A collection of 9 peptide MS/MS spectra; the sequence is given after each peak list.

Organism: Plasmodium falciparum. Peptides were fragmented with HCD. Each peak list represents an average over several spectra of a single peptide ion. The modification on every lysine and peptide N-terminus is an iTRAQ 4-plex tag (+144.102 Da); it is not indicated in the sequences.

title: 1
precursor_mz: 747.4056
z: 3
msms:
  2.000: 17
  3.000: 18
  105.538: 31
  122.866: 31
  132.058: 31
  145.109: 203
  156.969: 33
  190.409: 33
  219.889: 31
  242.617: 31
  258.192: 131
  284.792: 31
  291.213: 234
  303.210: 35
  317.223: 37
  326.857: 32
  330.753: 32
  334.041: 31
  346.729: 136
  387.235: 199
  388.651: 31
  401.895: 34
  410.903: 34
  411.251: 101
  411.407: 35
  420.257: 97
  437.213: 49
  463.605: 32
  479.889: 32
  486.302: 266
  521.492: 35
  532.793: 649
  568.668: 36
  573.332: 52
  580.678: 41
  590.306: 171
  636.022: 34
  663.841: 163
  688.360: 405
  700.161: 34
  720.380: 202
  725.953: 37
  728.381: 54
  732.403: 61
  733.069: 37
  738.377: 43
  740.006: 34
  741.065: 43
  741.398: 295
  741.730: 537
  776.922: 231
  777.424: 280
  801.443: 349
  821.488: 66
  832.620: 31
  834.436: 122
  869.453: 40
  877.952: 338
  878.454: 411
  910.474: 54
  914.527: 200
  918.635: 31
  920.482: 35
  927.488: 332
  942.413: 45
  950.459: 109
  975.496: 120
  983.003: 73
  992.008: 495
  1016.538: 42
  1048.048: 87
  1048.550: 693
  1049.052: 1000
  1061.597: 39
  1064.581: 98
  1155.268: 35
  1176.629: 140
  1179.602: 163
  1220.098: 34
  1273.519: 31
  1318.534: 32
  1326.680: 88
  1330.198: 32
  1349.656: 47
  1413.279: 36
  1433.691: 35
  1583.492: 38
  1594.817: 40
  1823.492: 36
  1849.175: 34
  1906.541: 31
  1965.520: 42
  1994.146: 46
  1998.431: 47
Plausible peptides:
1. LEVSDILFDNEEKEK (near certain)
Bonds covered: 13 of 14
Fragment ions: 291.213 y1 +K, 420.257 y2 +E, 346.729 y3^2 +K, 821.488 y4 +E, 411.251 y4^2, 1064.581 y6 +NE, 532.793 y6^2, 1179.602 y7 +D, 590.306 y7^2, 1326.680 y8 +F, 663.841 y8^2, 720.380 y9^2 +L, 776.922 y10^2 +I, 834.436 y11^2 +D, 877.952 y12^2 +S, 927.488 y13^2 +V, 992.008 y14^2 +E, 258.192 b1 +L, 387.235 b2 +E, 486.302 b3 +V, 573.332 b4 +S, 688.360 b5 +D, 801.443 b6 +I, 914.527 b7 +L, 1061.597 b8 +F, 1176.629 b9 +D, 975.496 b14^2, 983.003 y14-H2O^2, 741.398 parent-H2O^3, 741.730 parent-NH3^3, 145.109 cleaved tag, 777.424 y10^2 isotope, 878.454 y12^2 isotope

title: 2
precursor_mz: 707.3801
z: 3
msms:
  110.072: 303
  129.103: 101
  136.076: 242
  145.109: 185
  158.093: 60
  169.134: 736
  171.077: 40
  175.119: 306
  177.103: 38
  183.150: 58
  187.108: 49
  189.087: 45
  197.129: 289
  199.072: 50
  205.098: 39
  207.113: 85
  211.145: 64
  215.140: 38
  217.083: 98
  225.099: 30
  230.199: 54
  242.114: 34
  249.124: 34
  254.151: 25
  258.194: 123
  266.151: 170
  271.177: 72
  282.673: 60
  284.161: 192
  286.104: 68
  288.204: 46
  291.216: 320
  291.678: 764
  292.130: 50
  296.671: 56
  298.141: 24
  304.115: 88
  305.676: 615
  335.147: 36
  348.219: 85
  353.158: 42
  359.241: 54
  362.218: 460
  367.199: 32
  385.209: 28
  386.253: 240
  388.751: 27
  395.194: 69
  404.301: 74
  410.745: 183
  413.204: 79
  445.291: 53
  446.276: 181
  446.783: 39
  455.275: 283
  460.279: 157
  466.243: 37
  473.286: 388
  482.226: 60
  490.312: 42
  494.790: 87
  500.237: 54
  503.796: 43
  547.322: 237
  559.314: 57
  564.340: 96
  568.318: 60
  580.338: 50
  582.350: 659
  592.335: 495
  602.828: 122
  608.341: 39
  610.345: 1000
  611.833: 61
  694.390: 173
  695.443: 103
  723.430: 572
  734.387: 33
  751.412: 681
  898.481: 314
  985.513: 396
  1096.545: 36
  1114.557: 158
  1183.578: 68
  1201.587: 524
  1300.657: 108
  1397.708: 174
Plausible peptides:
1. IQSHLPVSESFGFTSALR (near certain)
Bonds covered: 17 of 17
Fragment ions: 175.119 y1 +R, 288.204 y2 +L, 359.241 y3 +A, 446.276 y4 +S, 547.322 y5 +T, 694.390 y6 +F, 751.412 y7 +G, 898.481 y8 +F, 985.513 y9 +S, 1114.557 y10 +E, 1201.587 y11 +S, 1300.657 y12 +V, 1397.708 y13 +P, 258.194 b1 +I, 386.253 b2 +Q, 473.286 b3 +S, 610.345 b4 +H, 305.676 b4^2, 723.430 b5 +L, 362.218 b5^2, 410.745 b6^2 +P, 460.279 b7^2 +V, 503.796 b8^2 +S, 568.318 b9^2 +E, 611.833 b10^2 +S, 158.093 y1-NH3, 271.177 y2-NH3, 734.387 y7-NH3, 1096.545 y10-H2O, 1183.578 y11-H2O, 455.275 b3-H2O, 592.335 b4-H2O, 296.671 b4-H2O^2, 494.790 b8-H2O^2, 559.314 b9-H2O^2, 602.828 b10-H2O^2, 230.199 a1, 445.291 a3, 582.350 a4, 695.443 a5, 169.134 int. PV-CO, 171.077 int. TS-H2O, 177.103 int. FG-CO, 183.150 int. LP-CO, 187.108 int. VS, 189.087 int. TS, 197.129 int. PV, 199.072 int. SE-H2O, 205.098 int. FG, 211.145 int. LP, 217.083 int. SE, 225.099 int. SH, 249.124 int. FT, 266.151 int. PVS-H2O, 284.161 int. PVS, 286.104 int. SES-H2O, 292.130 int. SFG, 304.115 int. SES, 335.147 int. QSH-H2O, 353.158 int. QSH, 413.204 int. PVSE, 466.243 int. QSHL, 500.237 int. PVSES, 110.072 imm. H, 145.109 cleaved tag

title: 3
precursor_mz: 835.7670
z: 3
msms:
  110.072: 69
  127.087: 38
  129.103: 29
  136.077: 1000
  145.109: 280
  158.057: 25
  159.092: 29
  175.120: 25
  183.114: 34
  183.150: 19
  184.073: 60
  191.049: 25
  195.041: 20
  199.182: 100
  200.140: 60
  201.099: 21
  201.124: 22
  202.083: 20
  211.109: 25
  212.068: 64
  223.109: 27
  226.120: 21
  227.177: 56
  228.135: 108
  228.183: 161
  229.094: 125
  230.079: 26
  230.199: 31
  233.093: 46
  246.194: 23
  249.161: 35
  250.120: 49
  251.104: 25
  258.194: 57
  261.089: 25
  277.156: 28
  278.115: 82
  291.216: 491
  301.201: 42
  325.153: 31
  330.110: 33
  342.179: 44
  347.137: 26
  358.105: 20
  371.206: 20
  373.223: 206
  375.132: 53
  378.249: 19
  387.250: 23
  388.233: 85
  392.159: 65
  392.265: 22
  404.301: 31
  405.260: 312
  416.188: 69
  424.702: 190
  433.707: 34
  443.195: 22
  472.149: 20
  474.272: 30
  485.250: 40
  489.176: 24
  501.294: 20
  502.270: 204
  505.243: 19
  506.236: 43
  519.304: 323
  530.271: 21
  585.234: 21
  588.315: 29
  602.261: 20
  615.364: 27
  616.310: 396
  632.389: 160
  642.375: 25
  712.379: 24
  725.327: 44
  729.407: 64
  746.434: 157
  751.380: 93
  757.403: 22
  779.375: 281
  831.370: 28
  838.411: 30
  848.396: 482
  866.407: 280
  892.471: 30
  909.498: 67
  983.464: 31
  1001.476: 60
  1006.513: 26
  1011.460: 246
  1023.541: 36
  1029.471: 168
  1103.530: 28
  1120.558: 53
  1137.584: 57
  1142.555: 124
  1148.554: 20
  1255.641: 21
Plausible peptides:
1. LDENYSYLLINNYNLNNK (near certain)
Bonds covered: 17 of 17
Fragment ions: 291.216 y1 +K, 405.260 y2 +N, 519.304 y3 +N, 632.389 y4 +L, 746.434 y5 +N, 909.498 y6 +Y, 1023.541 y7 +N, 1137.584 y8 +N, 258.194 b1 +L, 373.223 b2 +D, 502.270 b3 +E, 616.310 b4 +N, 779.375 b5 +Y, 866.407 b6 +S, 1029.471 b7 +Y, 1142.555 b8 +L, 1255.641 b9 +L, 387.250 y2-H2O, 388.233 y2-NH3, 501.294 y3-H2O, 615.364 y4-NH3, 729.407 y5-NH3, 892.471 y6-NH3, 1006.513 y7-NH3, 1120.558 y8-NH3, 848.396 b6-H2O, 1011.460 b7-H2O, 230.199 a1, 474.272 a3, 588.315 a4, 751.380 a5, 838.411 a6, 1001.476 a7, 199.182 int. LL-CO, 200.140 int. IN-CO, 201.099 int. NN-CO, 223.109 int. YS-CO, 227.177 int. LL, 228.135 int. IN, 229.094 int. NN, 233.093 int. YS-H2O, 249.161 int. YL-CO, 250.120 int. NY-CO, 251.104 int. YS, 277.156 int. YL, 278.115 int. NY, 342.179 int. INN, 392.159 int. NNY, 505.243 int. INNY, 136.077 imm. Y, 145.109 cleaved tag

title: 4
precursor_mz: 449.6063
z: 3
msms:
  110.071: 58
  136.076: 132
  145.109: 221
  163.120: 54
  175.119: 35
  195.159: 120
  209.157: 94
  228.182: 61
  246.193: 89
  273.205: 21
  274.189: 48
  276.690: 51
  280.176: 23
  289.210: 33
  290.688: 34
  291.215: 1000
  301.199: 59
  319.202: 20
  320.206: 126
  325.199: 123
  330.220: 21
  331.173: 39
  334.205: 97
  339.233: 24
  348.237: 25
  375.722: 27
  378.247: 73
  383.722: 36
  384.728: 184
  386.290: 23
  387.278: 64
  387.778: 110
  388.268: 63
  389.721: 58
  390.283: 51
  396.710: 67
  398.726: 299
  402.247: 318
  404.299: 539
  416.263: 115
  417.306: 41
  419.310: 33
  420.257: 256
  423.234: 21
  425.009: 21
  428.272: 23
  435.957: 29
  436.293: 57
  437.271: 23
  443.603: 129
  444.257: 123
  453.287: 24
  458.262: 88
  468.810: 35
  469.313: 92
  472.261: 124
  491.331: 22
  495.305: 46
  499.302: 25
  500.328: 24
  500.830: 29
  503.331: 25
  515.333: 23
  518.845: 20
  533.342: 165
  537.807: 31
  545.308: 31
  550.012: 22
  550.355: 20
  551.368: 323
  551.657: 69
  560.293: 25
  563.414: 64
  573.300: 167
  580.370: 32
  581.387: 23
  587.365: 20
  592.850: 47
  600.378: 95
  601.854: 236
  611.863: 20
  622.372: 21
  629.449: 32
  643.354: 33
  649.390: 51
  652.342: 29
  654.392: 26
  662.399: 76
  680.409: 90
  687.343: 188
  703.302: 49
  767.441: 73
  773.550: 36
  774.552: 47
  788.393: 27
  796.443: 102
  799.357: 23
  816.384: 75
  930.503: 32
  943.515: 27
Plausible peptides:
1. KYSEFIK (near certain)
Bonds covered: 6 of 6
Fragment ions: 291.215 y1 +K, 404.299 y2 +I, 551.368 y3 +F, 680.409 y4 +E, 767.441 y5 +S, 930.503 y6 +Y, 417.306 b1 +K, 209.157 b1^2, 580.370 b2 +Y, 290.688 b2^2, 334.205 b3^2 +S, 796.443 b4 +E, 398.726 b4^2, 943.515 b5 +F, 472.261 b5^2, 273.205 y1-H2O, 274.189 y1-NH3, 386.290 y2-H2O, 662.399 y4-H2O, 649.390 b3-H2O, 325.199 b3-H2O^2, 389.721 b4-H2O^2, 443.603 parent-H2O^3, 136.076 imm. Y, 145.109 cleaved tag

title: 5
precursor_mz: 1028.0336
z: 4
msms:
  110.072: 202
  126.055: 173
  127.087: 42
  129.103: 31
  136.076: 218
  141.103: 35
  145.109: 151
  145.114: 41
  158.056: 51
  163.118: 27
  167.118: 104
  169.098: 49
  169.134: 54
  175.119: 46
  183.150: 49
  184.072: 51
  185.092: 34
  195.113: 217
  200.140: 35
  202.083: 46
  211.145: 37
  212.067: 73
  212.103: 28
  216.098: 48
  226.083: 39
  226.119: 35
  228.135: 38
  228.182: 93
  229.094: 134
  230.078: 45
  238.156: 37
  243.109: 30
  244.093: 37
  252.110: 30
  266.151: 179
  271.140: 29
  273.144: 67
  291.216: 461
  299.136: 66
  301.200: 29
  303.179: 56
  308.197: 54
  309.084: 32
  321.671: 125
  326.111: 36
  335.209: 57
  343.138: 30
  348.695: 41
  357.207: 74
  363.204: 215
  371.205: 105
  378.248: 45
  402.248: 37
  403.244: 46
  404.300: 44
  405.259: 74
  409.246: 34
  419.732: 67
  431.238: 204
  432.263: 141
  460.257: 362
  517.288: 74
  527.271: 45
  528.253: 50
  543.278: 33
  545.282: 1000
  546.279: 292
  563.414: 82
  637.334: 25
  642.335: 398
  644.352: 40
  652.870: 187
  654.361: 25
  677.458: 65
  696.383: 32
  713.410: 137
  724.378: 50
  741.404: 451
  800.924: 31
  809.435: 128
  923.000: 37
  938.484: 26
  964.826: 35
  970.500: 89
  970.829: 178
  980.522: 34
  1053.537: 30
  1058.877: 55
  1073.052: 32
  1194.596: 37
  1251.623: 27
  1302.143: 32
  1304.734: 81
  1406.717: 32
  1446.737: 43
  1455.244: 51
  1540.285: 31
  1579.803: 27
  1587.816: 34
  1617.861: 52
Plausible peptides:
1. GTQNPVPPPPAPPLTNNQGENNIPTDNRNNENKK (very likely)
Bonds covered: 15 of 33
Fragment ions: 291.216 y1 +K, 563.414 y2 +K, 677.458 y3 +N, 1304.734 y8, 652.870 y8^2, 1617.861 y11 +PTD, 809.435 y11^2, 923.000 y13^2 +NI, 1073.052 y16^2 +GEN, 1406.717 y22^2, 1455.244 y23^2 +P, 970.500 y23^3, 1587.816 y26^2 +PPA, 1058.877 y26^3, 303.179 b2 +GT, 431.238 b3 +Q, 545.282 b4 +N, 642.335 b5 +P, 741.404 b6 +V, 644.352 y8-NH3^2, 800.924 y11-NH3^2, 1446.737 y23-NH3^2, 527.271 b4-H2O, 528.253 b4-NH3, 724.378 b6-NH3, 403.244 a3, 517.288 a4, 713.410 a6, 141.103 int. PA-CO, 167.118 int. PP-CO, 169.098 int. PA, 183.150 int. PL-CO, 195.113 int. PP, 200.140 int. NI-CO, 202.083 int. DN-CO, 211.145 int. PL, 212.103 int. NP, 216.098 int. TN, 226.083 int. EN-H2O, 228.135 int. NI, 229.094 int. NN, 230.078 int. DN, 243.109 int. QN, 244.093 int. EN, 266.151 int. PPA, 308.197 int. PPL, 363.204 int. PPPA, 409.246 int. PPLT, 460.257 int. PPPPA, 637.334 int. PPLTNN, 145.109 cleaved tag, 546.279 b4 isotope, 970.829 y23^3 isotope

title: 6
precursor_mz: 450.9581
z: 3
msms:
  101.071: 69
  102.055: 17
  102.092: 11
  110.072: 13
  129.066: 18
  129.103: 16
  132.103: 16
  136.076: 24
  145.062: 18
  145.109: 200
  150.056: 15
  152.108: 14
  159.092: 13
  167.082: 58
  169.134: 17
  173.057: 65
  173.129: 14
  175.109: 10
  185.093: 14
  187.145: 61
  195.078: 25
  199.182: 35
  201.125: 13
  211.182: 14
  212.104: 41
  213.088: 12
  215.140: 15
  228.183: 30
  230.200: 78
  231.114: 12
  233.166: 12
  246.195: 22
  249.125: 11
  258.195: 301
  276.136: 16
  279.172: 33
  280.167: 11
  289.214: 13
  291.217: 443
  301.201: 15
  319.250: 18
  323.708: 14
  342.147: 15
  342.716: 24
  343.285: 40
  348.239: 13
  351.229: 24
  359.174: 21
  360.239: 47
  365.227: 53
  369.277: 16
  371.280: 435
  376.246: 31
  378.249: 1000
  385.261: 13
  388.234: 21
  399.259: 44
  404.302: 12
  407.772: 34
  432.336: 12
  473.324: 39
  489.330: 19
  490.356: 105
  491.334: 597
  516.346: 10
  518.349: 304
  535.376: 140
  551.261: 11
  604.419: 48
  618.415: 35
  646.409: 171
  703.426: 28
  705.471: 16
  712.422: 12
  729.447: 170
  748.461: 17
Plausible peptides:
1. LIFQTIISK (near certain)
Bonds covered: 8 of 8
Fragment ions: 291.217 y1 +K, 378.249 y2 +S, 491.334 y3 +I, 604.419 y4 +I, 705.471 y5 +T, 365.227 y8^3 +IFQ, 258.195 b1 +L, 371.280 b2 +I, 518.349 b3 +F, 646.409 b4 +Q, 360.239 y2-H2O, 473.324 y3-H2O, 729.447 b5-H2O, 230.200 a1, 343.285 a2, 490.356 a3, 618.415 a4, 173.129 int. IS-CO, 187.145 int. TI-CO, 201.125 int. IS, 215.140 int. TI, 276.136 int. FQ, 101.071 imm. Q, 145.109 cleaved tag

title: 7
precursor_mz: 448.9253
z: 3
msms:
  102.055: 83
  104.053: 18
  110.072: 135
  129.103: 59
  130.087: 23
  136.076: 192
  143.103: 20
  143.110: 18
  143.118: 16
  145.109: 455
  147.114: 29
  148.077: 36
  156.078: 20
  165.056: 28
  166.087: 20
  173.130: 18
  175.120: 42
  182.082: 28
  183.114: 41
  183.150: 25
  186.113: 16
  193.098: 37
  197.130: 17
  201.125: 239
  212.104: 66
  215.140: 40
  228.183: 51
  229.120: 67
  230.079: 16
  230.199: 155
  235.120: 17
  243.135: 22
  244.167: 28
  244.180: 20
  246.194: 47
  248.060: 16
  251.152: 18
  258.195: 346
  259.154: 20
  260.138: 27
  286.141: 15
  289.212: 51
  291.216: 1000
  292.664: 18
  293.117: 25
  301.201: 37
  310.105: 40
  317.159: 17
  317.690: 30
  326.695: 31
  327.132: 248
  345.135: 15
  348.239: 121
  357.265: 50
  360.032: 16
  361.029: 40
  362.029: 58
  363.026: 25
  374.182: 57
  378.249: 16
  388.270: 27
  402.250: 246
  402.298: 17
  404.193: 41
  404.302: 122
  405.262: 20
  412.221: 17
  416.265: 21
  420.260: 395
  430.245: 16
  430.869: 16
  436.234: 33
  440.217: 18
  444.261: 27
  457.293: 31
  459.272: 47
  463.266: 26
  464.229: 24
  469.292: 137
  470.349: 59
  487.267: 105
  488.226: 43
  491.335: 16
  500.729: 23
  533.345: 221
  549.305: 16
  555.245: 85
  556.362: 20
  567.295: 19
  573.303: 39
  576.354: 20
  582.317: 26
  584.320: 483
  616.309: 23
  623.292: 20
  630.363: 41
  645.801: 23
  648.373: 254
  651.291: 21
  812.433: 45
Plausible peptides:
1. IPNDIDLEK (near certain)
Bonds covered: 7 of 8
Fragment ions: 291.216 y1 +K, 420.260 y2 +E, 533.345 y3 +L, 648.373 y4 +D, 258.195 b1 +I, 469.292 b3 +PN, 584.320 b4 +D, 812.433 b6 +ID, 402.250 y2-H2O, 630.363 y4-H2O, 567.295 b4-NH3, 230.199 a1, 201.125 int. DI-CO, 212.104 int. PN, 215.140 int. LE-CO, 229.120 int. DI, 230.079 int. ND, 243.135 int. LE, 327.132 int. PND, 440.217 int. PNDI, 555.245 int. PNDID, 102.055 imm. E, 145.109 cleaved tag

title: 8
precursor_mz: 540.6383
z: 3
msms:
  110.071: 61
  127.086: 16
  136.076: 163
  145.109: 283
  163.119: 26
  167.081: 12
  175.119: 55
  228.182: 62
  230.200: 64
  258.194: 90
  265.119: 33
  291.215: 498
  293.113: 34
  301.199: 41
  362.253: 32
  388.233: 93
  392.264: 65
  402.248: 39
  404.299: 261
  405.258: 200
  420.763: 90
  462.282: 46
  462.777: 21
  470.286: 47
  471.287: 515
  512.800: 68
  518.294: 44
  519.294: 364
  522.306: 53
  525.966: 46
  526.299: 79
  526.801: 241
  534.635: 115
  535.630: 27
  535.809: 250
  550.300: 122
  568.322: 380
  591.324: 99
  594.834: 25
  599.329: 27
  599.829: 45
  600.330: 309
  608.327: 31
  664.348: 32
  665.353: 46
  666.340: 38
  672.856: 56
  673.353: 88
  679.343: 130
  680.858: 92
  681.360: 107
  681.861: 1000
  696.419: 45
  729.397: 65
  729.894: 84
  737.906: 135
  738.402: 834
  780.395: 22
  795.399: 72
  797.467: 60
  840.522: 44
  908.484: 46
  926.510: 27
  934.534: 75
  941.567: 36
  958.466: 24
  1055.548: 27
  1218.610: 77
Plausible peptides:
1. IYEETKYNK (near certain)
Bonds covered: 8 of 8
Fragment ions: 291.215 y1 +K, 405.258 y2 +N, 568.322 y3 +Y, 840.522 y4 +K, 420.763 y4^2, 941.567 y5 +T, 471.287 y5^2, 535.809 y6^2 +E, 600.330 y7^2 +E, 681.861 y8^2 +Y, 258.194 b1 +I, 550.300 b3 +YE, 679.343 b4 +E, 780.395 b5 +T, 526.801 b6^2 +K, 608.327 b7^2 +Y, 665.353 b8^2 +N, 388.233 y2-NH3, 462.282 y5-H2O^2, 462.777 y5-NH3^2, 591.324 y7-H2O^2, 672.856 y8-H2O^2, 673.353 y8-NH3^2, 599.329 b7-H2O^2, 230.200 a1, 522.306 a3, 534.635 parent-H2O^3, 265.119 int. YE-CO, 293.113 int. YE, 136.076 imm. Y, 145.109 cleaved tag

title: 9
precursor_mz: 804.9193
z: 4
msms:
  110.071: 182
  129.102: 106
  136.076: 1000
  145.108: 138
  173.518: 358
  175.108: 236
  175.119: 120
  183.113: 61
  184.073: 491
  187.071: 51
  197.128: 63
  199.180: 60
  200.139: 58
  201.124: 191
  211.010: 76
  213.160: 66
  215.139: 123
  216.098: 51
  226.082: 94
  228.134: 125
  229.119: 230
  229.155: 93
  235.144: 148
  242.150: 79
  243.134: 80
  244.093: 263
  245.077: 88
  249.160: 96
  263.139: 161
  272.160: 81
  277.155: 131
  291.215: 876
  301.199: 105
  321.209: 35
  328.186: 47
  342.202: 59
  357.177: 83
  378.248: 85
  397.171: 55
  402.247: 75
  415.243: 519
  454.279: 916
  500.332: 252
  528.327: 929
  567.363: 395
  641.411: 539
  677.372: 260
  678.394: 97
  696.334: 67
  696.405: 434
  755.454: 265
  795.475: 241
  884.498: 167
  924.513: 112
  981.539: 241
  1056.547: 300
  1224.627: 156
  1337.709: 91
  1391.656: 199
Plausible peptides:
1. GVNIINEGDYGDLLYVIDQGEVEIYK (near certain)
Bonds covered: 17 of 25
Fragment ions: 291.215 y1 +K, 454.279 y2 +Y, 567.363 y3 +I, 696.405 y4 +E, 795.475 y5 +V, 924.513 y6 +E, 981.539 y7 +G, 1224.627 y9 +DQ, 1337.709 y10 +I, 301.199 b2 +GV, 415.243 b3 +N, 528.327 b4 +I, 641.411 b5 +I, 755.454 b6 +N, 884.498 b7 +E, 1056.547 b9 +GD, 1391.656 b12 +YGD, 678.394 y4-H2O, 500.332 a4, 187.071 int. EG, 200.139 int. NI-CO, 201.124 int. DL-CO, 213.160 int. VI, 215.139 int. EI-CO, 216.098 int. NE-CO, 226.082 int. NE-H2O, 228.134 int. NI, 229.119 int. DL, 235.144 int. YV-CO, 243.134 int. EI, 244.093 int. NE, 249.160 int. LY-CO, 263.139 int. YV, 277.155 int. LY, 328.186 int. VID, 342.202 int. DLL, 357.177 int. INE, 136.076 imm. Y, 145.108 cleaved tag